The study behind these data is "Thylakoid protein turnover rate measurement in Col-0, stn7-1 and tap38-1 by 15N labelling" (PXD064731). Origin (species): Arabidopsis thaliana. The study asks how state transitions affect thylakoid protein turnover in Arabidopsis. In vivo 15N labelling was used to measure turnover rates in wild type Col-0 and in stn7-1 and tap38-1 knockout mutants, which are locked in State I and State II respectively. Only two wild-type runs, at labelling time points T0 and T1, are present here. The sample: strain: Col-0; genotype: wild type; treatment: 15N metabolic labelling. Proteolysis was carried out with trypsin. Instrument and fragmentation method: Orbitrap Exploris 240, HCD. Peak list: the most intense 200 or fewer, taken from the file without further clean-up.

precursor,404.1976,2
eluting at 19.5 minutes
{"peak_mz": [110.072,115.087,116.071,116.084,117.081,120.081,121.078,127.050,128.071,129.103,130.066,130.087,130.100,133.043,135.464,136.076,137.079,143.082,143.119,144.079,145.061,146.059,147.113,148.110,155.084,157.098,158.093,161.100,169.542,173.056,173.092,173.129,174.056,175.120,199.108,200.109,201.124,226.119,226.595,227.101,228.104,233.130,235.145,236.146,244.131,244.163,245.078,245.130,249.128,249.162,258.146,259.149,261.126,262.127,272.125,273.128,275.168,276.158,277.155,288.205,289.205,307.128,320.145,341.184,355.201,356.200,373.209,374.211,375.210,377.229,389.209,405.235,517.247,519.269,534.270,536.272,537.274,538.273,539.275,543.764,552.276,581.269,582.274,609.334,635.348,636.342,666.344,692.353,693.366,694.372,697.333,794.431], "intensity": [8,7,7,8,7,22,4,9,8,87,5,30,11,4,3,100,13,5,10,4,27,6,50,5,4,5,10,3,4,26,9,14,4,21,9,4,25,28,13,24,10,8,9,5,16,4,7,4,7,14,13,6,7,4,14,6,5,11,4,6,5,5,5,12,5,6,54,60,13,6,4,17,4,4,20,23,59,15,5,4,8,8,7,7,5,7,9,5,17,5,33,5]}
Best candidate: DGVYPEK (99%)
Modified residues: none
Molecular formula: C36H54N8O13
Precursor mass error: -0.5 ppm
Share of listed intensity explained: 39%
Bond coverage: 5 of 6
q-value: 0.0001
Precursor neutral mass: 806.381 Da
Order not shown by the fragments: D1-G2
Ion assignments: y1-H2O 129.103, y1-NH3 130.087, imm Y 136.076, imm Y M+1 137.079, a2 145.061, y1 147.113, b2 173.056, a3 244.131, y2-H2O 258.146, b3 272.125, b3 M+1 273.128, y2 276.158, y3-H2O 355.201, y3 373.209, y4 536.272, y5 635.348